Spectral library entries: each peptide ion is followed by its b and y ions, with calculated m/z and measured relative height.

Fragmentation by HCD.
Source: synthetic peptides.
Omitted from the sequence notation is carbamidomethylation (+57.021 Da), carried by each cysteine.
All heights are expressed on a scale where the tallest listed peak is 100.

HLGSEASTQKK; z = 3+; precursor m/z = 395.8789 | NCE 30
147.113	44	y1
251.150	86	b2
275.208	25	y2
296.177	16	y5^2+
308.172	11	b3
331.695	15	y6^2+
395.204	86	b4
403.266	12	y3
504.314	52	y4
524.246	100	b5
591.346	99	y5
595.283	40	b6
662.383	37	y6
935.479	11	y9

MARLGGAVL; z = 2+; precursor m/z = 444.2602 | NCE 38
132.102	49	y1
203.085	3	b2
231.170	7	y2
359.186	11	b3
529.292	2	b5
586.313	35	b6
657.350	100	b7
685.436	2	y7
756.419	12	b8

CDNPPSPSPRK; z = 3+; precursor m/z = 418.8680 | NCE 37
147.113	1	y1
276.065	39	b2
292.679	11	y5^2+
303.214	2	y2
336.195	3	y6^2+
384.722	8	y7^2+
390.108	77	b3
400.267	39	y3
433.248	12	y8^2+
487.161	31	b4
487.299	34	y4
584.352	100	y5
671.383	32	y6
768.436	39	y7
865.489	2	y8

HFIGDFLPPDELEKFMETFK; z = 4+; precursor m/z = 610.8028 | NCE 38
147.113	29	y1
285.135	64	b2
294.181	28	y2
395.229	21	y3
398.219	17	b3
524.271	29	y4
530.263	1	y8^2+
537.597	8	y13^3+
570.267	85	b5
651.326	6	y10^2+
655.312	18	y5
691.343	4	b12^2+
708.839	6	y11^2+
717.336	100	b6
757.366	47	y12^2+
802.380	27	y6
805.892	58	y13^2+
830.420	11	b7
930.475	16	y7
1059.518	11	y8
1172.602	6	y9
1301.645	3	y10
1416.672	4	y11
1513.724	4	y12

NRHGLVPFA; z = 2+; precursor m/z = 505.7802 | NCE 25
233.119	1	b4^2+
237.123	4	y2
271.151	2	b2
289.662	2	b5^2+
334.176	70	y3
339.196	12	b6^2+
387.722	16	b7^2+
408.210	1	b3
433.245	5	y4
461.256	13	b8^2+
465.232	1	b4
578.316	7	b5
677.384	100	b6
740.409	1	y7
921.505	1	b8

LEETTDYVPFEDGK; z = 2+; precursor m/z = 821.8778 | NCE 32
147.113	4	y1
204.134	7	y2
243.134	36	b2
319.161	11	y3
372.177	9	b3
448.204	9	y4
473.224	4	b4
595.272	4	y5
689.299	3	b6
692.325	100	y6
791.393	13	y7
954.457	11	y8
1069.484	7	y9
1170.531	7	y10
1271.579	6	y11
1400.622	4	y12

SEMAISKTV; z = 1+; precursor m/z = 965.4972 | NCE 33
217.082	43	b2
219.134	7	y2
347.229	16	y3
348.122	93	b3
419.159	100	b4
434.261	20	y4
532.244	13	b5
547.345	5	y5
618.382	3	y6
619.276	7	b6
747.371	3	b7
749.423	3	y7
848.418	18	b8

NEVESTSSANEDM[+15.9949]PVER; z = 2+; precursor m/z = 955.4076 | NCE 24
175.119	19	y1
244.093	100	b2
304.162	25	y2
343.161	92	b3
403.230	3	y3
472.204	52	b4
500.283	80	y4
559.236	15	b5
647.318	23	y5
660.284	8	b6
676.293	3	y12^2+
719.809	5	y13^2+
747.316	4	b7
762.345	22	y6
784.331	9	y14^2+
833.865	14	y15^2+
891.388	22	y7
905.385	9	b9
1005.431	47	y8
1076.468	36	y9
1148.470	5	b11
1163.500	48	y10
1250.532	56	y11
1263.497	4	b12
1351.579	28	y12
1410.533	7	b13
1438.611	38	y13
1567.654	33	y14
1666.722	6	y15

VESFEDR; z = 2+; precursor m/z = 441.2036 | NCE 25
175.119	4	y1
229.118	32	b2
283.632	1	y4^2+
290.146	5	y2
316.150	3	b3
327.148	1	y5^2+
391.669	1	y6^2+
419.188	6	y3
566.257	9	y4
653.289	100	y5
782.332	26	y6

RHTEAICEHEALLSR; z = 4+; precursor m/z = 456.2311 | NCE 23
147.587	10	b2^2+
175.119	3	y1
198.111	19	b3^2+
262.151	10	y2
262.632	59	b4^2+
294.167	36	b2
298.151	33	b5^2+
354.693	5	b6^2+
372.182	3	y9^3+
375.235	18	y3
378.842	30	b9^3+
395.215	6	b3
409.877	11	y10^3+
413.233	11	y7^2+
421.856	49	b10^3+
433.556	5	y11^3+
434.708	5	b7^2+
445.535	26	b11^3+
477.754	7	y8^2+
483.230	2	b12^3+
488.319	18	y4
499.230	4	b8^2+
510.252	19	y13^3+
524.258	10	b4
557.769	80	y9^2+
559.356	37	y5
567.759	9	b9^2+
595.295	28	b5
614.311	46	y10^2+
632.280	1	b10^2+
649.830	100	y11^2+
667.799	12	b11^2+
688.399	22	y6
708.379	4	b6
714.351	19	y12^2+
724.341	8	b12^2+
764.875	5	y13^2+
825.458	4	y7
954.500	2	y8
997.452	1	b8
1114.531	1	y9

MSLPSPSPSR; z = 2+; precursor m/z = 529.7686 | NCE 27
175.119	3	y1
219.080	23	b2
272.148	7	y5^2+
315.664	1	y6^2+
332.164	5	b3
359.204	1	y3
364.190	54	y7^2+
420.732	8	y8^2+
543.289	23	y5
630.321	10	y6
727.373	100	y7
927.489	4	y9